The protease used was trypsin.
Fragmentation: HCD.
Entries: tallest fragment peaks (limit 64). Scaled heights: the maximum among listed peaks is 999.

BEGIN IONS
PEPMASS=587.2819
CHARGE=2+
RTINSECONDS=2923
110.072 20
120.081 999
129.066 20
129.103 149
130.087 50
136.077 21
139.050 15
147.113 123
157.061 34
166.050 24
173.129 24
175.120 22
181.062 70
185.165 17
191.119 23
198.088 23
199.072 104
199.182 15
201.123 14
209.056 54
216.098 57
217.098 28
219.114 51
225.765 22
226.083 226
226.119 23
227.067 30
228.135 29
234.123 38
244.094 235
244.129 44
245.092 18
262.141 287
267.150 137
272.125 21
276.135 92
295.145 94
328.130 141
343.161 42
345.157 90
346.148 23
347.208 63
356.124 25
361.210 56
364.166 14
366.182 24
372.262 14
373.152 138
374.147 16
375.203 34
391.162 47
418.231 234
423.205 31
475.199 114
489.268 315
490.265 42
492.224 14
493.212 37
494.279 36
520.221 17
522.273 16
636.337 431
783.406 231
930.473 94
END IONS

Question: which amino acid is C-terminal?
That is lysine (K).

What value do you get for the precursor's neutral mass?
1172.549 Da, where the mass equals 2 times (m/z − 1.00728).

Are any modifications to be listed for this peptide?
No modification to report.

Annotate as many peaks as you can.
imm F (120.081) | y6+ (636.337) | y5+ (489.268) | y2+ (262.141) | b2+ (244.094) | y4+ (418.231) | y7+ (783.406) | b2-H2O+ (226.083) | y1-H2O+ (129.103) | b3-H2O+ (373.152) | internal FF-CO (267.150) | y1+ (147.113) | internal FF (295.145) | y8+ (930.473) | internal FAG (276.135) | a2+ (216.098) | y3+ (361.210) | internal FA (219.114) | y1-NH3+ (130.087) | b3+ (391.162) | y2-H2O+ (244.129) | internal AGVD (343.161) | internal FAGV (375.203) | internal FFAG (423.205) | b2-NH3+ (227.067) | internal AGV (228.135) | internal FFA (366.182) | internal FA-CO (191.119) | internal GVD (272.125) | internal AG (129.066) | b4-H2O+ (520.221)

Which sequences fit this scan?
ENFFFAGVDK 99%

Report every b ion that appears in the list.
b2 and b3.

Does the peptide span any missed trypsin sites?
Zero.